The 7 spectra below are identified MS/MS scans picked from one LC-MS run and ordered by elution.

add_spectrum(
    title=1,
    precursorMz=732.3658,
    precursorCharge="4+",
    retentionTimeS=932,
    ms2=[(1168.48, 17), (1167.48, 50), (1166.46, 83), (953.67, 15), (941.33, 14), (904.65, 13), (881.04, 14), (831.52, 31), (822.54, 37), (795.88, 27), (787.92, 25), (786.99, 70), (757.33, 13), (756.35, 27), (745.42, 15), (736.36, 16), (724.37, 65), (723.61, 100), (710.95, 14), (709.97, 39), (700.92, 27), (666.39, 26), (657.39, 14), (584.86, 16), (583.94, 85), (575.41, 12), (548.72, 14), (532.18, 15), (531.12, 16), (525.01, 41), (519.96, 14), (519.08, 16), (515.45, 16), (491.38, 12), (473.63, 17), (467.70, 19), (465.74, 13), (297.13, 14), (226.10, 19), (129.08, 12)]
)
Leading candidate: HQGDGNAHIVTSNSATAVPQANPQTSPVK
Match confidence: very likely, 90%
Alternatives: n/a
PTMs: none
Monoisotopic mass: 2925.4329 Da
Residues the ladder does not order: H1-I9, T11-N13, P19-Q20, A21-N22, P23-Q24, T25-K29
Marked peaks:
129.08: y1-H2O
465.74: b9^2
473.63: b14^3
515.45: b10^2
531.12: y5
583.94: y11^2
666.39: b13^2
700.92: b14-H2O^2
709.97: b14^2
736.36: b15-H2O^2
745.42: b15^2
756.35: y7
757.33: y7 iso1
786.99: b16-H2O^2
795.88: b16^2
822.54: b17-H2O^2
831.52: b17^2
881.04: b18^2
941.33: y9
1166.46: y11
1167.48: y11 iso1

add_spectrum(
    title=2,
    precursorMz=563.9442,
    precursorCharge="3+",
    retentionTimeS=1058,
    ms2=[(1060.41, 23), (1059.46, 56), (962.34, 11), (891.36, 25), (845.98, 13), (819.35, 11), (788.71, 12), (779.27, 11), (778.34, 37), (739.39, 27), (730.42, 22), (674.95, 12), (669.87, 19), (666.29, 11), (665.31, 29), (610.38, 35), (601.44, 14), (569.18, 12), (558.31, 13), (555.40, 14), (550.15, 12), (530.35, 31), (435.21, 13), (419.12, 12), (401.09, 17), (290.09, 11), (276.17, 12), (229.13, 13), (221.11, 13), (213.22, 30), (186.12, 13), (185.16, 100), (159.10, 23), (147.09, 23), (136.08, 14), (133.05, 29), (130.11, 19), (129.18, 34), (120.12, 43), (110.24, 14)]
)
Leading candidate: LVEEC[Carbamidomethyl]PALLDDC[Carbamidomethyl]KK
Match confidence: near certain, 99%
Alternatives: n/a
PTMs: carbamidomethylation on C5 and carbamidomethylation on C12
Monoisotopic mass: 1688.8113 Da
Taxon: Drosophila melanogaster
Residues the ladder does not order: C12-K13
Marked peaks:
129.18: y1-H2O
147.09: y1
185.16: a2
213.22: b2
435.21: y3
530.35: y9^2
550.15: y4
558.31: p-H2O^3
601.44: y10-H2O^2
610.38: y10^2
665.31: y5
666.29: y5 iso1
674.95: y11^2
730.42: y12-H2O^2
739.39: y12^2
778.34: y6
779.27: y6 iso1
788.71: y13^2
891.36: y7
962.34: y8
1059.46: y9
1060.41: y9 iso1

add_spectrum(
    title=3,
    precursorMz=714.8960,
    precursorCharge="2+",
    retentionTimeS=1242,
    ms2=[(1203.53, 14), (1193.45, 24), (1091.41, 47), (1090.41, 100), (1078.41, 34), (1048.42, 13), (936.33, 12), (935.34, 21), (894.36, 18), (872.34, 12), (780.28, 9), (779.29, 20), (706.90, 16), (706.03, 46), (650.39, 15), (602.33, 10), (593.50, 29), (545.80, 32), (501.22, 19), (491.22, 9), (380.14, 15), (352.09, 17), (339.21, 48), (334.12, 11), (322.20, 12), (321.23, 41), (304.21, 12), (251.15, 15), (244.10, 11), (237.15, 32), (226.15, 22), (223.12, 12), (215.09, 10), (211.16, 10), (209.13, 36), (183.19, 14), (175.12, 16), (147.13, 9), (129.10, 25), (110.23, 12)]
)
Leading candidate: KPLPVDFESIQR
Match confidence: very likely, 90%
Alternatives: n/a
PTMs: none
Monoisotopic mass: 1427.7773 Da
Residues the ladder does not order: K1-P2, P4-V5, F7-Q11
Marked peaks:
175.12: y1
209.13: b2-NH3
226.15: b2
321.23: b3-H2O
339.21: b3
545.80: y9^2
593.50: y10-H2O^2
602.33: y10^2
650.39: b6
706.03: p-H2O^2
779.29: y6
780.28: y6 iso1
894.36: y7
1090.41: y9
1091.41: y9 iso1
1203.53: y10

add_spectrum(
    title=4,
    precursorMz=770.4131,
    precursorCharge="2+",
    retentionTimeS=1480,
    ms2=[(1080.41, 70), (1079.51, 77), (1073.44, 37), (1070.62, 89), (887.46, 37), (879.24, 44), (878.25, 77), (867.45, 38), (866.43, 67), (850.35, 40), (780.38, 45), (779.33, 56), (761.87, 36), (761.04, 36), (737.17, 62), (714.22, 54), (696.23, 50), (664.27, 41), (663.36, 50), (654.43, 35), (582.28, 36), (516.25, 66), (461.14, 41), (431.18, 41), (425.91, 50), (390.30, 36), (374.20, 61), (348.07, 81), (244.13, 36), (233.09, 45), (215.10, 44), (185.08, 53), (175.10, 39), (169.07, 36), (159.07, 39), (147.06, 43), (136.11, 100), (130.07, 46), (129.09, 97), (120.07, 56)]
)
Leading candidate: MTDLGGVGLGLELHK
Match confidence: very likely, 90%
Alternatives: n/a
PTMs: none
Monoisotopic mass: 1538.8127 Da
Taxon: Drosophila melanogaster
Residues the ladder does not order: M1-T2, G5-V7, G8-L9, G10-H14
Marked peaks:
129.09: y1-H2O
147.06: y1
233.09: b2
348.07: b3
461.14: b4
654.43: y13^2
696.23: y6
866.43: y8
867.45: y8 iso1
1079.51: y11

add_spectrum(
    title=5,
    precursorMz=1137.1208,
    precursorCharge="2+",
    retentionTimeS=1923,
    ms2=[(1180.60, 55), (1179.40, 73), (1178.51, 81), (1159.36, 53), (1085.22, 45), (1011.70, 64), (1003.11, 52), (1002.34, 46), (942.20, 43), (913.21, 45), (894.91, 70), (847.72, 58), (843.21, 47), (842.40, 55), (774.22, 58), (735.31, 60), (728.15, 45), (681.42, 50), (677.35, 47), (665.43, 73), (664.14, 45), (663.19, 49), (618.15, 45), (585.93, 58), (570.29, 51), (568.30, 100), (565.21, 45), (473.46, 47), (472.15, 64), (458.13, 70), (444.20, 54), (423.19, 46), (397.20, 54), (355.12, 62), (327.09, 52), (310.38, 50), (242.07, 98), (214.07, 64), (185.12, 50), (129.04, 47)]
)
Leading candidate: LQISWAPVVTPAPAPMAAPVEK
Match confidence: very likely, 90%
Alternatives: n/a
PTMs: none
Monoisotopic mass: 2272.2290 Da
Taxon: Drosophila melanogaster
Residues the ladder does not order: L1-Q2, S4-T10, P11-A14, P15-A18, P19-K22
Marked peaks:
129.04: y1-H2O
214.07: a2
242.07: b2
327.09: a3
355.12: b3
472.15: y4
842.40: y8
1178.51: y12
1179.40: y12 iso1

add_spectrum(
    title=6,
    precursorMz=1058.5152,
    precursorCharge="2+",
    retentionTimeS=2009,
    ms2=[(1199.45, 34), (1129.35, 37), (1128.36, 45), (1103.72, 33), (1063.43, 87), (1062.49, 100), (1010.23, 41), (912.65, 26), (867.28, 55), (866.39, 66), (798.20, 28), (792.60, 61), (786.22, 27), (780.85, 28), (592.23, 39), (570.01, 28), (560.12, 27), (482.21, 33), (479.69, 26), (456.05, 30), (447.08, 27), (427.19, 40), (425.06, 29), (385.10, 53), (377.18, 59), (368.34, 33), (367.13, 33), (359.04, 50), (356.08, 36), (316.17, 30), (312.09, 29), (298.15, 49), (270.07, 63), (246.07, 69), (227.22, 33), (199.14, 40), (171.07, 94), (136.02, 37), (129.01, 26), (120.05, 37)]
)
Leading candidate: NMMSQPFAFPVPSTVSFTK
Match confidence: very likely, 90%
Alternatives: n/a
PTMs: none
Monoisotopic mass: 2115.0169 Da
Taxon: Drosophila melanogaster
Residues the ladder does not order: N1-M2, S4-Q5, P6-F9, P10-V11, P12-V15, S16-K19
Marked peaks:
120.05: imm. F
129.01: y1-H2O
246.07: b2
359.04: b3-H2O
377.18: b3
447.08: b4-NH3
482.21: y4
592.23: b5
866.39: y8
1062.49: y10

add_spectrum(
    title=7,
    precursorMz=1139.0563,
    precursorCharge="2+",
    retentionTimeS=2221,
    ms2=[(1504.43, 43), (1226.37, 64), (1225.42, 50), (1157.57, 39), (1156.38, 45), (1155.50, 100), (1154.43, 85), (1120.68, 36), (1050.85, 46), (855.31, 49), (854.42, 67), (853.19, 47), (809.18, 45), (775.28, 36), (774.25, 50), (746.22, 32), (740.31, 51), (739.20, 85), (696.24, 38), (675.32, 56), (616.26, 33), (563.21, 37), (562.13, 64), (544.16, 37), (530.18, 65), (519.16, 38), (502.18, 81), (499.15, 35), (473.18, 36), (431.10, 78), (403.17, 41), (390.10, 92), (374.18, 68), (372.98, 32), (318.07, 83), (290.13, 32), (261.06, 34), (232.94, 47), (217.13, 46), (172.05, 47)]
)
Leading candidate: MIGPYLVFMASTINGYEGTGR
Match confidence: very likely, 90%
Alternatives: n/a
PTMs: none
Monoisotopic mass: 2276.0970 Da
Residues the ladder does not order: M1-Y5, F8-M9, S11-I13, G15-Y16, G18-R21
Marked peaks:
217.13: a2
390.10: y4
519.16: y5
544.16: b5-H2O
562.13: b5
675.32: b6
739.20: y7
740.31: y7 iso1
774.25: b7
853.19: y8
1154.43: y11
1225.42: y12

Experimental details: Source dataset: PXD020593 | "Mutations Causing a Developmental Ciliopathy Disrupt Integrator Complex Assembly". Species in the dataset: Drosophila melanogaster and Homo sapiens. The sample was digested using trypsin. Run on Orbitrap Fusion. Fragment tolerance: 0.5 m/z.